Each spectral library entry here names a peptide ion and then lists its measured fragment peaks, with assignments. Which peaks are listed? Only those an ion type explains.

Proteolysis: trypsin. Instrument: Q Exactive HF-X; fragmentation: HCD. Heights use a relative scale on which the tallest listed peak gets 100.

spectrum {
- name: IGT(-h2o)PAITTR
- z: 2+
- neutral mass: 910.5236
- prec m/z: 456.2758
ProductMz|Intensity|label
143.120|24|a2
153.104|33|b2-H2O
171.115|17|b2
175.122|19|y1
181.099|27|internal-T(-h2o)P
187.147|14|internal-IT-CO
215.143|11|internal-IT
252.137|47|internal-T(-h2o)PA
254.153|20|b3
329.702|43|y6(2+)
371.221|98|y7(2+)
377.219|30|y3
399.733|100|y8(2+)
490.305|79|y4
561.343|75|y5
658.397|55|y6
798.458|22|y8
}
Probability: 90%

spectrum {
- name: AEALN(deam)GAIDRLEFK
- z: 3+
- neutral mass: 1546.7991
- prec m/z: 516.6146
ProductMz|Intensity|label
102.057|33|immonium E
120.083|28|immonium F
129.104|40|y1-H2O
130.088|18|y1-NH3
147.115|39|y1
157.136|57|internal-AL-CO
173.094|100|a2
185.131|24|internal-AL
201.090|99|b2
272.128|33|b3
294.185|39|y2
423.229|17|y3
524.800|37|y9(2+)
582.314|95|y10(2+)
638.855|31|y11(2+)
674.376|37|y12(2+)
692.415|10|y5
1048.597|8|y9
1163.624|26|y10
}
Probability: 99%

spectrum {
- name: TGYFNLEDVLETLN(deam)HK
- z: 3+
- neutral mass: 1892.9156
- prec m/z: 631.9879
ProductMz|Intensity|label
102.056|9|immonium E
110.073|14|immonium H
120.082|52|immonium F
129.104|23|y1-H2O
130.088|8|y1-NH3
136.077|100|immonium Y
147.115|11|y1
159.078|18|b2
200.142|18|internal-NL-CO
201.126|12|internal-LN(deam)-CO
215.141|12|internal-TL
228.138|34|internal-NL
229.121|9|internal-LN(deam)
243.137|12|internal-LE
262.122|16|internal-FN
266.165|11|y2-H2O
284.175|64|y2
322.143|21|b3
399.203|21|y3
613.340|23|y5
724.372|12|y6-H2O
742.380|21|y6
855.471|17|y7
940.405|10|b8
}
Probability: 99%

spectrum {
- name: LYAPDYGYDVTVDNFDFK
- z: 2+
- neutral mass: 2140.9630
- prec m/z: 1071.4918
ProductMz|Intensity|label
129.104|17|y1-H2O
136.077|47|immonium Y
147.115|24|y1
213.090|54|internal-PD
249.163|79|a2
277.158|100|b2
294.185|38|y2
348.196|20|b3
376.154|26|internal-PDY
670.328|29|y5
711.267|28|internal-PDYGYD
785.357|36|y6
884.427|24|y7
897.907|48|y15(2+)
898.408|62|y15(2+) iso1
933.428|21|y16(2+)
985.473|58|y8
1084.545|26|y9
1199.572|39|y10
1362.638|17|y11
1419.653|40|y12
1582.732|15|y13
}
Probability: 90%